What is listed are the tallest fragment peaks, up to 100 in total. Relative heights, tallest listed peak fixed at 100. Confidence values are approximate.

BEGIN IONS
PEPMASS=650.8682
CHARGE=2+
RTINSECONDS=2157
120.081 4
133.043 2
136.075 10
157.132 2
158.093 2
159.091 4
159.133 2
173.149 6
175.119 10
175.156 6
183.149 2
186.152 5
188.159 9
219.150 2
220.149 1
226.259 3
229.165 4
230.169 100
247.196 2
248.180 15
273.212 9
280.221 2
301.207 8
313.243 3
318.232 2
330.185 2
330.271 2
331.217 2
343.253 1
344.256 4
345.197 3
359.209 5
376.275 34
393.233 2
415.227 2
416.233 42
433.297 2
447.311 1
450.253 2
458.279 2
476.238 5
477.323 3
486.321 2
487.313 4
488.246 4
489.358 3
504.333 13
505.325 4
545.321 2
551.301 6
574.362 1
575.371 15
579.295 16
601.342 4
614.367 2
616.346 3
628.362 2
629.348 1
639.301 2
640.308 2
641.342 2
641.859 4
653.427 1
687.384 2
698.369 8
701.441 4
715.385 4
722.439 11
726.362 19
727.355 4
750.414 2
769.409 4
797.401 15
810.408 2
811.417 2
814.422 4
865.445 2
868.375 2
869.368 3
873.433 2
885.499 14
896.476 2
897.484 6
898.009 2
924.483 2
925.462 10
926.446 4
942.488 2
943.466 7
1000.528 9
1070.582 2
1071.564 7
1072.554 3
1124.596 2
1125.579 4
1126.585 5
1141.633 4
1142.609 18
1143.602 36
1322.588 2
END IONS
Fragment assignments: y1 +K[+229.1629] (376.275) | y2 +Q (504.333) | y3 +A (575.371) | y4 +F (722.439) | y5 +Y (885.499) | y6 +D (1000.528) | b1 +[+229.1629]-A (301.207) | b2 +D (416.233) | b3 +Y (579.295) | b4 +F (726.362) | b5 +A (797.401) | b6 +Q (925.462) | y2-H2O (486.321) | a1 (273.212) | a3 (551.301) | a4 (698.369) | a5 (769.409) | precursor-H2O^2 (641.859) | immonium F (120.081) | immonium Y (136.075) | tag ion (230.169)
Peptide matches: {"[+229.1629]-ADYFAQK[+229.1629]": "99%"}
Mods: a TMT 6/10/11-plex tag on the N-terminus and a TMT 6/10/11-plex tag on K7
Molecular formula: C55[13C]8H95N11[15N]2O16
Error: -0.8 ppm
Intensity explained: 54%
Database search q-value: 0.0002
Observed mass: 1299.722 Da

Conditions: Derived from Homo sapiens. The proteins underwent trypsin digestion. Which instrument and fragmentation? Orbitrap Fusion and HCD.